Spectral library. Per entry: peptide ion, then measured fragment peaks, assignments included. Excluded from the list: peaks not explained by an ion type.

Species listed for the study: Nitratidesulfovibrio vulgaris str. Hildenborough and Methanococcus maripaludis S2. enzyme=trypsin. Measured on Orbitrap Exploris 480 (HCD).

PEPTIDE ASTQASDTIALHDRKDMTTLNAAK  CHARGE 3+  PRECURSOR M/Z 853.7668
m/z 101.071 intensiteit 28 immonium Q
m/z 129.103 intensiteit 21 y1-H2O
m/z 131.082 intensiteit 23 a2
m/z 147.113 intensiteit 27 y1
m/z 159.076 intensiteit 39 b2
m/z 218.151 intensiteit 21 y2
m/z 242.114 intensiteit 53 b3-H2O
m/z 301.153 intensiteit 21 int. TQA
m/z 317.146 intensiteit 18 int. STQ
m/z 370.172 intensiteit 27 b4-H2O
m/z 388.185 intensiteit 40 b4
m/z 403.232 intensiteit 21 y4
m/z 459.221 intensiteit 40 b5
m/z 624.838 intensiteit 19 y11^2
m/z 682.349 intensiteit 26 y12^2
m/z 750.886 intensiteit 33 y13^2
m/z 751.386 intensiteit 42 y13^2 M+1
m/z 801.081 intensiteit 18 y22^3
m/z 807.425 intensiteit 28 y14^2
m/z 807.928 intensiteit 37 y14^2 M+1
m/z 842.941 intensiteit 52 y15^2
m/z 843.445 intensiteit 87 y15^2 M+1
m/z 848.102 intensiteit 42 p-NH3^3
m/z 849.446 intensiteit 24 y8
m/z 899.480 intensiteit 36 y16^2
m/z 899.986 intensiteit 53 y16^2 M+1
m/z 950.010 intensiteit 45 y17^2
m/z 1007.524 intensiteit 52 y18^2
m/z 1008.027 intensiteit 100 y18^2 M+1
m/z 1042.537 intensiteit 33 y19-NH3^2
m/z 1077.566 intensiteit 20 y20-H2O^2
m/z 1078.052 intensiteit 55 y20-NH3^2
m/z 1142.085 intensiteit 38 y21-NH3^2
m/z 1142.581 intensiteit 68 y21-NH3^2 M+1
m/z 1150.597 intensiteit 33 y21^2
Confidence: 99%

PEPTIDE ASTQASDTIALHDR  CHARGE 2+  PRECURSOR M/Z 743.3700
m/z 101.071 intensiteit 7 immonium Q
m/z 159.077 intensiteit 7 b2
m/z 175.119 intensiteit 13 y1
m/z 212.103 intensiteit 8 int. TQ-H2O
m/z 230.114 intensiteit 23 int. TQ
m/z 242.114 intensiteit 12 b3-H2O
m/z 290.146 intensiteit 10 y2
m/z 301.152 intensiteit 6 int. TQA
m/z 317.147 intensiteit 4 int. STQ
m/z 370.172 intensiteit 11 b4-H2O
m/z 388.183 intensiteit 13 b4
m/z 402.163 intensiteit 10 int. QASD
m/z 427.206 intensiteit 30 y3
m/z 441.211 intensiteit 4 b5-H2O
m/z 459.222 intensiteit 10 b5
m/z 522.276 intensiteit 4 y4-H2O
m/z 540.288 intensiteit 22 y4
m/z 549.784 intensiteit 8 y10^2
m/z 604.804 intensiteit 12 y11-H2O^2
m/z 605.298 intensiteit 15 y11-NH3^2
m/z 611.326 intensiteit 46 y5
m/z 613.811 intensiteit 10 y11^2
m/z 655.331 intensiteit 14 y12-H2O^2
m/z 664.335 intensiteit 20 y12^2
m/z 707.849 intensiteit 7 y13^2
m/z 724.411 intensiteit 19 y6
m/z 825.460 intensiteit 33 y7
m/z 940.487 intensiteit 33 y8
m/z 1009.513 intensiteit 5 y9-H2O
m/z 1027.520 intensiteit 100 y9
m/z 1080.538 intensiteit 6 y10-H2O
m/z 1098.556 intensiteit 92 y10
m/z 1209.589 intensiteit 9 y11-NH3
m/z 1226.614 intensiteit 15 y11
Confidence: 99%

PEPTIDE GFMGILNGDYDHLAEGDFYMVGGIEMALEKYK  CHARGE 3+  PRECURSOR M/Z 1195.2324
m/z 104.053 intensiteit 26 immonium M
m/z 120.081 intensiteit 34 immonium F
m/z 129.103 intensiteit 33 y1-H2O
m/z 136.077 intensiteit 17 immonium Y
m/z 177.104 intensiteit 21 a2
m/z 205.097 intensiteit 11 b2
m/z 310.180 intensiteit 11 y2
m/z 336.139 intensiteit 14 b3
m/z 393.162 intensiteit 59 b4
m/z 438.275 intensiteit 16 y3
m/z 478.252 intensiteit 39 a5
m/z 506.243 intensiteit 32 b5
m/z 567.314 intensiteit 16 y4
m/z 669.370 intensiteit 19 y12^2
m/z 680.397 intensiteit 16 y5
m/z 882.481 intensiteit 22 y7
m/z 1011.523 intensiteit 34 y8
m/z 1181.628 intensiteit 27 y10
m/z 1238.651 intensiteit 100 y11
m/z 1337.723 intensiteit 48 y12
m/z 1426.152 intensiteit 15 y25^2
m/z 1468.756 intensiteit 28 y13
m/z 1483.184 intensiteit 35 y26^2
m/z 1531.213 intensiteit 11 y27-NH3^2
m/z 1539.721 intensiteit 38 y27^2
m/z 1624.768 intensiteit 12 y29^2
Confidence: 99%

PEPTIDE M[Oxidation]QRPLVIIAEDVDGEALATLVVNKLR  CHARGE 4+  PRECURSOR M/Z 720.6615
m/z 157.134 intensiteit 5 int. IA-CO
m/z 173.093 intensiteit 5 int. AT
m/z 175.119 intensiteit 5 y1
m/z 185.129 intensiteit 7 int. IA
m/z 187.109 intensiteit 5 int. DV-CO
m/z 199.181 intensiteit 6 int. II-CO
m/z 201.088 intensiteit 10 int. AE
m/z 215.104 intensiteit 4 int. DV
m/z 227.176 intensiteit 4 int. II
m/z 245.078 intensiteit 5 int. ED
m/z 258.111 intensiteit 4 int. GEA
m/z 288.204 intensiteit 3 y2
m/z 302.100 intensiteit 6 int. DGE
m/z 314.173 intensiteit 4 int. IAE
m/z 316.115 intensiteit 14 int. AED
m/z 321.675 intensiteit 8 b5^2
m/z 357.212 intensiteit 7 int. ALAT
m/z 371.209 intensiteit 29 b6^2
m/z 373.136 intensiteit 8 int. DGEA
m/z 415.183 intensiteit 4 int. AEDV
m/z 427.751 intensiteit 39 b7^2
m/z 429.198 intensiteit 5 int. IAED
m/z 484.294 intensiteit 20 b8^2
m/z 507.329 intensiteit 4 y9^2
m/z 519.813 intensiteit 11 b9^2
m/z 530.343 intensiteit 9 y4
m/z 563.871 intensiteit 5 y10^2
m/z 599.393 intensiteit 7 y11^2
m/z 629.413 intensiteit 16 y5
m/z 642.343 intensiteit 18 b5
m/z 692.424 intensiteit 25 y13^2
m/z 713.417 intensiteit 7 a6
m/z 728.481 intensiteit 21 y6
m/z 741.412 intensiteit 88 b6
m/z 749.937 intensiteit 36 y14^2
m/z 790.492 intensiteit 7 b7-CH4SO
m/z 799.472 intensiteit 22 y15^2
m/z 826.501 intensiteit 11 a7
m/z 841.567 intensiteit 17 y7
m/z 848.467 intensiteit 3 y16-NH3^2
m/z 854.497 intensiteit 100 b7
m/z 856.985 intensiteit 31 y16^2
m/z 912.506 intensiteit 8 y17-H2O^2
m/z 921.508 intensiteit 31 y17^2
m/z 942.616 intensiteit 34 y8
m/z 948.019 intensiteit 4 y18-H2O^2
m/z 957.026 intensiteit 43 y18^2
m/z 967.581 intensiteit 22 b8
m/z 1038.617 intensiteit 7 b9
m/z 1126.736 intensiteit 21 y10
m/z 1197.775 intensiteit 18 y11
m/z 1383.841 intensiteit 7 y13
m/z 1498.863 intensiteit 8 y14
Confidence: 99%